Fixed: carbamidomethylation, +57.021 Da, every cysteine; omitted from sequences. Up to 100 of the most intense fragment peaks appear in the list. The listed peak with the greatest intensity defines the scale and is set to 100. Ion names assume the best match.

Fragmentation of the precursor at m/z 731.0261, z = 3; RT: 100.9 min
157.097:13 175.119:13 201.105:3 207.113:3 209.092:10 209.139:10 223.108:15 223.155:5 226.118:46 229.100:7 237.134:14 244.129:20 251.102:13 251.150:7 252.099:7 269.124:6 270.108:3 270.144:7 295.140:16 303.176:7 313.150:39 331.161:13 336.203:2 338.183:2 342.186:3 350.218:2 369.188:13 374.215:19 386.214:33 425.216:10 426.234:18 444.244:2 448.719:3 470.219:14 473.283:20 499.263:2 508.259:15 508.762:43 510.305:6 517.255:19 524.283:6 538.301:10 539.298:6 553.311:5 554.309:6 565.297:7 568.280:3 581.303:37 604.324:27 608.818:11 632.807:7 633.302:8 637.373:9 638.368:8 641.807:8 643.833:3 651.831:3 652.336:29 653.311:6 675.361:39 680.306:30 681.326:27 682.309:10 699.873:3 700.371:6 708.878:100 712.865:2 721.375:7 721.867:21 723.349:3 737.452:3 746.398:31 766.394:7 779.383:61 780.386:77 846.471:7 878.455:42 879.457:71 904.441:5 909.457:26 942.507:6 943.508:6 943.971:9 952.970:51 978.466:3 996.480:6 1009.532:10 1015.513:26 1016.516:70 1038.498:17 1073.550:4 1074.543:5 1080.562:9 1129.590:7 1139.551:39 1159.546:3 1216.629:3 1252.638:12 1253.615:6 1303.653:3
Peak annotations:
  175.12 y1
  303.18 y3
  374.22 y4
  473.28 y5
  604.32 y6
  675.36 y7
  338.18 y7(2+)
  746.40 y8
  909.46 y9
  1038.50 y10
  1139.55 y11
  1252.64 y12
  904.44 y17(2+)
  952.97 y18(2+)
  470.22 b8(2+)
  641.81 b11(2+)
  723.35 b12(2+)
  943.97 y18-H2O(2+)
  269.12 b2-H2O
  270.11 b2-NH3
  568.28 b10-H2O(2+)
  632.81 b11-H2O(2+)
  633.30 b11-NH3(2+)
  342.19 internal PML
  425.22 internal LSSH
  653.31 internal PMLSSH
Assignment: [+43.0058]-DKPMLSSHLTEYAAMVAAGR 0.75 / DK[+43.0058]PMLSSHLTEYAAMVAAGR 0.05
Neutral mass: 2190.056 Da

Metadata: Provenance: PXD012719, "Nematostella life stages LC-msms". Organism: Nematostella vectensis. Protein cleavage by trypsin. MS2 spectra: HCD, acquired on Q Exactive.